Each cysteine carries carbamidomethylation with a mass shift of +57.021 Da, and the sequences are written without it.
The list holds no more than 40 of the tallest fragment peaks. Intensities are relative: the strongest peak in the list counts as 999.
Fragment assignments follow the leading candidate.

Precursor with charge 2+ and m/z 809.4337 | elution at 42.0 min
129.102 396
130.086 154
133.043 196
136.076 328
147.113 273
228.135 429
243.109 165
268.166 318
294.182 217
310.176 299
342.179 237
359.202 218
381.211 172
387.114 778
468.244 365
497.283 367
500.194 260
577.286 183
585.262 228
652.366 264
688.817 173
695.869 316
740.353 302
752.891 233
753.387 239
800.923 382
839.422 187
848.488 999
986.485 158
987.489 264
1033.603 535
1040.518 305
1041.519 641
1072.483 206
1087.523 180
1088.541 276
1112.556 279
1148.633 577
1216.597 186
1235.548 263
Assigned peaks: y(1) 147.113, y(2) 294.182, y(3) 381.211, y(4) 468.244, y(6) 652.366, y(8) 848.488, y(10) 1033.603, y(11) 1148.633, y(13)^2 695.869, y(14)^2 752.891, b(2) 228.135, b(3) 342.179, b(5) 585.262, y(1)-H2O 129.102, y(1)-NH3 130.086, parent-NH3^2 800.923, internal NQ 243.109, internal PVA 268.166, y(14)^2 13C 753.387
Likeliest peptide: LNNQN[Deamidated]GKPVALSSFK
ID confidence: very high, 99%
Lower-ranked matches: none found
Modified residues: deamidation on N5
Calculated mass: 1616.8522 Da
Mass error: +0.4 ppm
Bonds covered: 11 of 14
Protein: thioredoxin-dependent peroxiredoxin (Esi_0254_0022, D8LJF6)
Species: Ectocarpus siliculosus
Neutral mass: 1616.853 Da

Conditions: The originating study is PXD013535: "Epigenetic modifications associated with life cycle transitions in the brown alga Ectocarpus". Taxonomy: Ectocarpus siliculosus. The sample: strain: Ec32; material: histones from isolated nuclei; extract: acid-extracted histones, SDS-PAGE gel band, protease digest. The sample was digested using trypsin. Acquisition details: instrument Q Exactive HF-X, fragmentation HCD.